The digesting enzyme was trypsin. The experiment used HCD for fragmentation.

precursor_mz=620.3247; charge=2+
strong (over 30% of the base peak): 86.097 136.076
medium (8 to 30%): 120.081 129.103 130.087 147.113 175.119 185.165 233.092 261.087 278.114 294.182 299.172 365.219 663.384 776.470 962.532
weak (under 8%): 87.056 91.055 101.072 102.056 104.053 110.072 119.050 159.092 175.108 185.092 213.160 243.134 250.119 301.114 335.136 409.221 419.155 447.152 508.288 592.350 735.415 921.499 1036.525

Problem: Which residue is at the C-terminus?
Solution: Lysine, K.

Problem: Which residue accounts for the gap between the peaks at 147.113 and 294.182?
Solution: Observed 147.069, residue mass 147.068, matched to phenylalanine (F).

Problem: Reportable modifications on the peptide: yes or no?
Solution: No.

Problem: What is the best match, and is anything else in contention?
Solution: {"YNGELANIAFK": "99%"}

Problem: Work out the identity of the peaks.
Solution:
m/z 136.076: Imm-Y
m/z 86.097: Imm-L/I
m/z 120.081: Imm-F
m/z 130.087: y1-NH3
m/z 663.384: y6
m/z 962.532: y9
m/z 278.114: b2
m/z 147.113: y1
m/z 261.087: b2-NH3
m/z 129.103: y1-H2O
m/z 776.470: y7
m/z 294.182: y2
m/z 299.172: internal LAN
m/z 365.219: y3
m/z 592.350: y5
m/z 102.056: Imm-E
m/z 243.134: internal EL
m/z 301.114: internal NGE
m/z 335.136: b3
m/z 87.056: Imm-N
m/z 250.119: a2
m/z 447.152: b4-NH3

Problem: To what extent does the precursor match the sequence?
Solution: theoretical_mz=620.3220; error=+4.3 ppm.

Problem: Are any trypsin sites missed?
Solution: The peptide contains none.